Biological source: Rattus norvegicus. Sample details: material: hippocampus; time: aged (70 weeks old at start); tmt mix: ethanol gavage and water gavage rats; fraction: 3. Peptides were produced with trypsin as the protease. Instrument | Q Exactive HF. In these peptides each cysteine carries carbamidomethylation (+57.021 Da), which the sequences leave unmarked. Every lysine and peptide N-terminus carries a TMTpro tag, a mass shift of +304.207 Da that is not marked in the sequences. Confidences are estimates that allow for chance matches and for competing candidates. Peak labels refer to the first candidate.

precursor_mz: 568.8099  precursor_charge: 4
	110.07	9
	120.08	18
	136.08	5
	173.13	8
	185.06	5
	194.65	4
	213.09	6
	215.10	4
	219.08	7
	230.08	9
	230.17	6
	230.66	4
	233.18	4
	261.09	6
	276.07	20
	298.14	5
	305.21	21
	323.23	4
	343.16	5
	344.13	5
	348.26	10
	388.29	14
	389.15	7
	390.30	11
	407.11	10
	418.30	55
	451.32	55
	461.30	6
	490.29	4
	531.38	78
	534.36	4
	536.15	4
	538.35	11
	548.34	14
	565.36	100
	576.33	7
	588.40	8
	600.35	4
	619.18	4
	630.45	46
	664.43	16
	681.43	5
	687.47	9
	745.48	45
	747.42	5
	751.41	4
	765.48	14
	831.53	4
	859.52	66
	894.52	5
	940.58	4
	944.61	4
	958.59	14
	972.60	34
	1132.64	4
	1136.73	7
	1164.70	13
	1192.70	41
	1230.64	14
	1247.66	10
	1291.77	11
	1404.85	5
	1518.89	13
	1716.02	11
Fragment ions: y1 +K at 451.32 | y2 +N at 565.36 | y3 +V at 664.43 | y4 +T at 765.48 | y5 +E at 894.52 | b1 +I at 418.30 | b2 +L at 531.38 | b3 +V at 630.45 | b4 +D at 745.48 | b5 +N at 859.52 | b6 +L at 972.60 | b7 +C at 1132.64 | b8 +D at 1247.66 | y2-NH3 at 548.34 | b8-NH3 at 1230.64 | a1 at 390.30 | a5 at 831.53 | a6 at 944.61 | int VD at 215.10 | int DN at 230.08 | int ME at 261.09 | int CD at 276.07 | int DNL at 343.16 | int LCD at 389.15 | int CDM at 407.11 | int CDME at 536.15 | intact tag at 305.21
Candidate: ILVDNLCDMETVNK (confidence 99%)
PTMs: only the fixed ones
Formula: C85[13C]14H168N20[15N]4O31S2
Calculated mass: 2271.2100 Da
Explained intensity: 69%
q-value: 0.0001
Species: Rattus norvegicus
Order not shown by the fragments: none